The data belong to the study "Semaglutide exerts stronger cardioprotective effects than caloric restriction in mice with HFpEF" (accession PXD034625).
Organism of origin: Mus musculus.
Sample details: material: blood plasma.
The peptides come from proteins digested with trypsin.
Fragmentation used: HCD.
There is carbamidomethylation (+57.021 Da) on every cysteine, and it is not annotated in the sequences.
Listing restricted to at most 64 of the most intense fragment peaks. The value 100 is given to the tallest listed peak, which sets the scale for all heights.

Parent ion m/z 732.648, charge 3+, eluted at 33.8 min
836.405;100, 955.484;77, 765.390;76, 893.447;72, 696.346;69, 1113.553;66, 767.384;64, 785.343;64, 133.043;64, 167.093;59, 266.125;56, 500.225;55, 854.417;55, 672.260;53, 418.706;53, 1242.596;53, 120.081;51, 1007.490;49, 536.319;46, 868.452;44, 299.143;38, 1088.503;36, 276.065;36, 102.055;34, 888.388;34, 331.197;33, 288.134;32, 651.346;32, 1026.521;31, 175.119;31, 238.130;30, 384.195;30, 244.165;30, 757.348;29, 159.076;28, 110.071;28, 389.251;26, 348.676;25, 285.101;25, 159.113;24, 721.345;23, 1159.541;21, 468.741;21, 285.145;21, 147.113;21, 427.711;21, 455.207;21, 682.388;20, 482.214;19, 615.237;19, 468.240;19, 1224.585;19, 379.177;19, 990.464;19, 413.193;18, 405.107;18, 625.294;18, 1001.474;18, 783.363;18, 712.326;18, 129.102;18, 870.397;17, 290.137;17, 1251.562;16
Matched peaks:
102.06 → imm. E
110.07 → imm. H
120.08 → imm. F
133.04 → imm. C(cam)
175.12 → y1
285.10 → b2
389.25 → y3
405.11 → int(CDE)
455.21 → b4
536.32 → y4
615.24 → b5
651.35 → y5
672.26 → b6
721.35 → b7-CH4SO
757.35 → a7
765.39 → y6
785.34 → b7
893.45 → y8
990.46 → y9-NH3
1007.49 → y9
1251.56 → y11
Candidates, best first:
* M(ox)HGLCGICDENGANDFTLR, probability 99%
Modifications: oxidation on M1; Chemical formula: C88H138N28O32S3; Share of listed intensity explained: 35%; Bonds covered: 13 of 18; Protein: von Willebrand factor (Vwf, Q8CIZ8); Species: Mus musculus
Likely interfering peptide: GTFASLSELHCDK (2+, m/z 732.84): y1 147.11, b2 159.08, y7 888.39, y8 1001.47, y9 1088.50, y10 1159.54